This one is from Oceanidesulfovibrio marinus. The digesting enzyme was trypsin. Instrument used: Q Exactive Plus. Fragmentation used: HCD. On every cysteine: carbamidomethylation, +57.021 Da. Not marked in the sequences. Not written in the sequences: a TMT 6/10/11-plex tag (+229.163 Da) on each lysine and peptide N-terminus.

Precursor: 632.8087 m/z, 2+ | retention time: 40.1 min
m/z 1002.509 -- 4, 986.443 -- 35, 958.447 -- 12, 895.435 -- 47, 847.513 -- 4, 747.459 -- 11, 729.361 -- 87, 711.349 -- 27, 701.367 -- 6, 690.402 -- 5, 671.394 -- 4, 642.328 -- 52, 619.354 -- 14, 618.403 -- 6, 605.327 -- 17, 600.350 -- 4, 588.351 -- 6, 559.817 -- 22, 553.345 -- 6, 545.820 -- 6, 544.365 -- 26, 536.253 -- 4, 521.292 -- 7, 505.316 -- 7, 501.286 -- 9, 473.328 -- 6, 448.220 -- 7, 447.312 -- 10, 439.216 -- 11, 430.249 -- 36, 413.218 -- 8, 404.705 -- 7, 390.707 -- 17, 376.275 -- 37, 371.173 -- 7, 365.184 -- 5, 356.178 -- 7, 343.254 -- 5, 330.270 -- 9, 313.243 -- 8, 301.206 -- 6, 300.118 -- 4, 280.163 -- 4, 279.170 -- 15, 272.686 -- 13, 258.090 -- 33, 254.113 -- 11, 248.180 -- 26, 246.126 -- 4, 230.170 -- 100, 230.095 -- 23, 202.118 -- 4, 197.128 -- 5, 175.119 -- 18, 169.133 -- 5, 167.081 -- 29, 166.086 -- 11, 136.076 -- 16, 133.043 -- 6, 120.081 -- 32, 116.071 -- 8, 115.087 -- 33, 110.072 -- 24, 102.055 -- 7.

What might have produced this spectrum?
AEPDSPCIF
Chance of being right: 99%

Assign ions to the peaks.
| m/z | ion |
|---|---|
| 230.17 | intact tag |
| 729.36 | b5 |
| 642.33 | b4 |
| 430.25 | b2 |
| 986.44 | b7 |
| 120.08 | imm. F |
| 711.35 | b5-H2O |
| 279.17 | y2 |
| 958.45 | a7 |
| 166.09 | y1 |
| 102.06 | imm. E |
| 371.17 | int(PCI) |
| 133.04 | imm. C(cam) |
| 301.21 | b1 |
| 701.37 | a5 |
| 536.25 | y4 |
| 300.12 | int(PDS) |

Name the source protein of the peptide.
Phosphoribosylformylglycinamidine synthase subunit PurQ (E8L03_03400, A0ABX6NBR0), residues 146 to 154 (not unique: other genes encoding it, 1).

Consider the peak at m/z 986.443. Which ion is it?
The ion b7 accounts for m/z 986.443: the first 7 residues (AEPDSPC), charge 1+.

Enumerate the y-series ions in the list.
y1, y2 and y4.